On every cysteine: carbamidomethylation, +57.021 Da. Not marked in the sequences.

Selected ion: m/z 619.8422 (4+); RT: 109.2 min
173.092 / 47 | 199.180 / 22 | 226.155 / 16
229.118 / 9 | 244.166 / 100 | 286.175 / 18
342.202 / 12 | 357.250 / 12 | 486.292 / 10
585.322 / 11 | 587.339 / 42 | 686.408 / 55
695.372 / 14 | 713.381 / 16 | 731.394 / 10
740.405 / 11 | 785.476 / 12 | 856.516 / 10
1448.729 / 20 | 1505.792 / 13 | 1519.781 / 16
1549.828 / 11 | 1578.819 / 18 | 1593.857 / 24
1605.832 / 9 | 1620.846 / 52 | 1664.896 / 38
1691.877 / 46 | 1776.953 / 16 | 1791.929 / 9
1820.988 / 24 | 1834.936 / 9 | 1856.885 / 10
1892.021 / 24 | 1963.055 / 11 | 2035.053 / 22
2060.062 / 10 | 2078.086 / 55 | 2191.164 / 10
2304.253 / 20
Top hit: TALLDAAGVASLLTTAEAVVTEIPK + a sodium ion in place of a proton (+21.982 Da) (site open) - 0.90
Annotated peaks:
244.17,y2
686.41,y6
2078.09,y21
1620.85,b17
173.09,b2
1691.88,b18
587.34,y5
1664.90,y16
1820.99,y18
1593.86,y15
1892.02,y19
2304.25,y23
286.18,b3
713.38,b8
226.16,y2-18
695.37,b8-18
357.25,y3
342.20,internal LLD
785.48,y7
585.32,b6
1963.06,y20
486.29,y4
2191.16,y22
856.52,y8
2060.06,y21-18
229.12,internal LD

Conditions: Pooled tissues extracted in 50% methanol/1% formic acid, sonicated, centrifuged, methanol removed, desalted on C18 StageTips; EASY nanoLC 1000 coupled to Q Exactive Plus, data-dependent MS/MS, PEAKS identification. Proteins were subjected to digestion with trypsin. Measured on Q Exactive Plus.